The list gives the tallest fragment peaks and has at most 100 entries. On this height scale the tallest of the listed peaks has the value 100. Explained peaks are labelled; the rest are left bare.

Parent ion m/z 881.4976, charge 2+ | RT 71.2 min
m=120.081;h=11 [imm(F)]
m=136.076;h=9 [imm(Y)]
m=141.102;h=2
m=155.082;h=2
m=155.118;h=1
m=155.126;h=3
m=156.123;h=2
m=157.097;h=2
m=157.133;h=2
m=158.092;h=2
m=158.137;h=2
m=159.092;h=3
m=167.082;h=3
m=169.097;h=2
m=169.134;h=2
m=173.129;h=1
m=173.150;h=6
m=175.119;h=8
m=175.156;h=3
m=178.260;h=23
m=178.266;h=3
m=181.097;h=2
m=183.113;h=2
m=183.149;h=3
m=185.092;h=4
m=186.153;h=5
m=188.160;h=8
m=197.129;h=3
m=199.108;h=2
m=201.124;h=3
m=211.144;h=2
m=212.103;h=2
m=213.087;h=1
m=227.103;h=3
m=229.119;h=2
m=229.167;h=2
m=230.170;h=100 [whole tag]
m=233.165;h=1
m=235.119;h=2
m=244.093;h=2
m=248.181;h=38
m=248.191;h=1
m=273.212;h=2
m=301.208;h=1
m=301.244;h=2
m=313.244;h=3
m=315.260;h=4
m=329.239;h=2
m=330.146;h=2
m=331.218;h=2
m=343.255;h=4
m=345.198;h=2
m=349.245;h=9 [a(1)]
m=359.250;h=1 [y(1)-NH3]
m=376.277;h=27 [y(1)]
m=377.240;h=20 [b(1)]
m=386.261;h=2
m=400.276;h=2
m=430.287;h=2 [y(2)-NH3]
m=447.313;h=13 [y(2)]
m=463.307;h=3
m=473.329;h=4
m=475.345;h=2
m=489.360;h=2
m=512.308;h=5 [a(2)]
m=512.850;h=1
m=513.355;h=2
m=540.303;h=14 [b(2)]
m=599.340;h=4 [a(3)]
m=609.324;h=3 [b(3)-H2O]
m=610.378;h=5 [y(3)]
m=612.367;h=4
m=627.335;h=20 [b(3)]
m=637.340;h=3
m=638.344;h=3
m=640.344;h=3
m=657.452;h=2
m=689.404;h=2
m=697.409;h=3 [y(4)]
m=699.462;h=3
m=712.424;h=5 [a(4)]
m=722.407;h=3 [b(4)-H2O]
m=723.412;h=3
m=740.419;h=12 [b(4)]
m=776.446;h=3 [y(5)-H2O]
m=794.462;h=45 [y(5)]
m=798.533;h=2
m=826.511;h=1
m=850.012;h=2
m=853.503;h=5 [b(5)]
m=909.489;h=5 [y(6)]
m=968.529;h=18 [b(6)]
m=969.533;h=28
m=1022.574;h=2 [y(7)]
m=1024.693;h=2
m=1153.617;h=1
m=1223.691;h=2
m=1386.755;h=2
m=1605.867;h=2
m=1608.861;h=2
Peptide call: [TMT6plex]-FYSLLDPSYAK[TMT6plex] (confidence 99%)
Calculated monoisotopic mass: 1760.9755 Da | Precursor mass error: +2.9 ppm | Matched intensity: 56% | Bond coverage: 10 of 10 | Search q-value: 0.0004 | Residues whose order the peaks leave open: none

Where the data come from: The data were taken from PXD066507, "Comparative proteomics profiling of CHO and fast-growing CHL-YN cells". Sample from Cricetulus griseus. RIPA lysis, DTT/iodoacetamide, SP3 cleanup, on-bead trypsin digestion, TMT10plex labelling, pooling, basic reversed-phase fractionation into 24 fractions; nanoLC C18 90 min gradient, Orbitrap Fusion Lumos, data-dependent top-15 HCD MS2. Recorded for this sample: tmt channels: CHO-K1-IgG cells, CHL-YN-IgG cells, lung tissue (triplicates); fraction: 24. The digest was prepared with trypsin. Which instrument and fragmentation? Orbitrap Fusion Lumos and HCD.